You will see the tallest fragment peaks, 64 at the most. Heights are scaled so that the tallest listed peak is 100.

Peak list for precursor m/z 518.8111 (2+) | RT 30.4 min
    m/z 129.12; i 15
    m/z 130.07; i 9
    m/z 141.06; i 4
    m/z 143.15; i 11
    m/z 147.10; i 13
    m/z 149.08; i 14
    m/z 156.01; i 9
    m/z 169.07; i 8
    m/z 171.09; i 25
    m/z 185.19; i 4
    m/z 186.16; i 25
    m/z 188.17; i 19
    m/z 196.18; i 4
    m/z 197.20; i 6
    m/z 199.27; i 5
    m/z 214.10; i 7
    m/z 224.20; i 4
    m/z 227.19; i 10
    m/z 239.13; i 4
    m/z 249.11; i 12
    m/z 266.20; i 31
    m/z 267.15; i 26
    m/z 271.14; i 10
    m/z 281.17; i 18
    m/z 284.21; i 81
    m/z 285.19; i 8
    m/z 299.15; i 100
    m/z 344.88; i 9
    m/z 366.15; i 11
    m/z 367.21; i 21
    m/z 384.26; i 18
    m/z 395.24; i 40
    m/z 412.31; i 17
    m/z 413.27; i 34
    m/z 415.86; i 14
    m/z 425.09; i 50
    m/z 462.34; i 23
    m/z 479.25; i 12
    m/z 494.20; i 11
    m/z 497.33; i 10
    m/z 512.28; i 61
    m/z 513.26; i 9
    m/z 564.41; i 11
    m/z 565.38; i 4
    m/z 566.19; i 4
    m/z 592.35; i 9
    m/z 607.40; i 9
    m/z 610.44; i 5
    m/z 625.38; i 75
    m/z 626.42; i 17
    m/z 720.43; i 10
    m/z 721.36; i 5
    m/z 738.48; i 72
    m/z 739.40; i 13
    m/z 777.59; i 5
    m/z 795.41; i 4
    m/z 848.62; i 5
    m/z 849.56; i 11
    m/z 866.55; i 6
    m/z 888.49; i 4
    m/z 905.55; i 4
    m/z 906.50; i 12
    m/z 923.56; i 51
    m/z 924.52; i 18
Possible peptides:
#1 LGQLLVEHK (prob. 0.99)
Modifications: none; Formula: C47H81N13O13; Calculated monoisotopic mass: 1035.6077 Da; Explained intensity: 69%; Cleavages seen: 8 of 8; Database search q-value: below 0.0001; From protein: aldehyde dehydrogenase (NAD(+)) (pcd, I7G4T8); Species: Mycolicibacterium smegmatis
Annotated peaks:
y1: 147.10
y2: 284.21
y3: 413.27
y4: 512.28
y5: 625.38
y6: 738.48
y7: 866.55
y8: 923.56
y8^2: 462.34
b2: 171.09
b3: 299.15
b4: 412.31
y1-H2O: 129.12
y2-H2O: 266.20
y6-H2O: 720.43
y7-H2O: 848.62
y8-H2O: 905.55
y8-NH3: 906.50
b3-H2O: 281.17
a2: 143.15
a3: 271.14
a4: 384.26
a5: 497.33
b4-NH3 or y3-H2O: 395.24
b6-NH3 or y5-H2O: 607.40
y4 isotope: 513.26
y5 isotope: 626.42
y6 isotope: 739.40
y8 isotope: 924.52

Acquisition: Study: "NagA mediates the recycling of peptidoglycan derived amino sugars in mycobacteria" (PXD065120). Source species: Mycolicibacterium smegmatis. Sample conditions: material: whole cells; medium: Middlebrook 7H9; time: mid-exponential phase (OD600 0.8); genotype: nagA deletion mutant. The protease here was trypsin. These spectra were measured on Orbitrap Fusion. Expect fragment mass errors of up to 0.5 m/z.